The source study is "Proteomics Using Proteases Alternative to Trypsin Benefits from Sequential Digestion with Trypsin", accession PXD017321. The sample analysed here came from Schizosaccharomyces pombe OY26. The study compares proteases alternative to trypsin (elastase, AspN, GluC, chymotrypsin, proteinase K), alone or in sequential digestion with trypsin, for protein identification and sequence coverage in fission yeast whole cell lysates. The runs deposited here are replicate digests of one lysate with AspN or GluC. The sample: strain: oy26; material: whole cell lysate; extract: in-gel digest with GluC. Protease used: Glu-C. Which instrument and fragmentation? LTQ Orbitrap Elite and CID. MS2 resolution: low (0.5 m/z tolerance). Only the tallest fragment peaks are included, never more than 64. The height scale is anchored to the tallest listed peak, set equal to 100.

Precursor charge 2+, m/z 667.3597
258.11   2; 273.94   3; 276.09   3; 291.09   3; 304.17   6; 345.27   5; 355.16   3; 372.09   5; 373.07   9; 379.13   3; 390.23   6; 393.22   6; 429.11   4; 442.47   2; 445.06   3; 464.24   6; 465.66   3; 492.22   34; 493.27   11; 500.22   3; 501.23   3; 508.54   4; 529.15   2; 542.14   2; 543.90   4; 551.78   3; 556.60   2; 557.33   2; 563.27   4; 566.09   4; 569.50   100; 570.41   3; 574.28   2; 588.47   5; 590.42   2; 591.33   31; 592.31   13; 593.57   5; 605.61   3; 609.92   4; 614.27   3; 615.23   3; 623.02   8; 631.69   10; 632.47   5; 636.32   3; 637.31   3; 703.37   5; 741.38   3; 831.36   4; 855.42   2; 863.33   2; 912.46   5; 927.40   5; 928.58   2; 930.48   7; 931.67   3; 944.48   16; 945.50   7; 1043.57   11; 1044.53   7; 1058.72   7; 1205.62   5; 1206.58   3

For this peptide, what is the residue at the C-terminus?
Alanine, A.

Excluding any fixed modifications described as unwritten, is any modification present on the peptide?
Negative.

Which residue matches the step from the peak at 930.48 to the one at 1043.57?
A residue mass of 113.08, that of leucine or isoleucine (L/I), matches the observed gap of 113.09.

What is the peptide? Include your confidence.
#1 KFNPSEKVISNA, probability 0.99

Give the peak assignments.
944.48	y9
1043.57	b9
373.07	b3-NH3
930.48	b8
945.50	y9 13C
1044.53	b9 13C
390.23	b3
1205.62	y11
703.37	b6
912.46	b8-H2O
831.36	b7
276.09	b2
931.67	b8 13C
1206.58	y11 13C
291.09	y3
574.28	b5
258.11	b2-H2O
557.33	b5-NH3

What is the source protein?
Glyceraldehyde-3-phosphate dehydrogenase 2 (gpd3, O43026), residues 139 to 150 (not unique: other genes encoding it, 1).